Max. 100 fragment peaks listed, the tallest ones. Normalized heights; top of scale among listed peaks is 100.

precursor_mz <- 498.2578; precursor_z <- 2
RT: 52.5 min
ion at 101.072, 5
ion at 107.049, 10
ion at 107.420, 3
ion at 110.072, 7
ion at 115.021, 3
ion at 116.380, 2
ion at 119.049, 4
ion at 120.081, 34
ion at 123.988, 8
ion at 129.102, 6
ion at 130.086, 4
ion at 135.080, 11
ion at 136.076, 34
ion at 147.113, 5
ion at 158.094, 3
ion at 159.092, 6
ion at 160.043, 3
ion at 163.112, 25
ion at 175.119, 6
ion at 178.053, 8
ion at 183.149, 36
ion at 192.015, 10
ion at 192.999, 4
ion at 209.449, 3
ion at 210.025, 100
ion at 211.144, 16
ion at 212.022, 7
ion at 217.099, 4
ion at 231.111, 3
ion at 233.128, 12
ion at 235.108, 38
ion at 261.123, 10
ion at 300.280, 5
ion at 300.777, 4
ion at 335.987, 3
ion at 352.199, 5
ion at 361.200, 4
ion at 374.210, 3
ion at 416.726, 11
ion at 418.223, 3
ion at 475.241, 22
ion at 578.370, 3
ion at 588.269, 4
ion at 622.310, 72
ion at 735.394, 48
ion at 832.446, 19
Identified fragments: 175.119 (y1), 361.200 (y2), 418.223 (y3), 475.241 (y4), 622.310 (y5), 735.394 (y6), 832.446 (y7), 416.726 (y7 2+), 261.123 (b2), 374.210 (b3), 158.094 (y1-NH3), 233.128 (a2), 183.149 (int PL-CO), 211.144 (int PL), 120.081 (immonium F), 136.076 (immonium Y), 159.092 (immonium W)
Plausible peptides:
#1 YPLFGGWR [0.99]
Formula: C50H66N12O10; Error: -1.4 ppm; Explained intensity: 53%; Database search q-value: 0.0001; Neutral mass: 994.501 Da

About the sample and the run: The proteins were cleaved with trypsin. For these measurements the instrument was Q Exactive and fragmentation was done by HCD.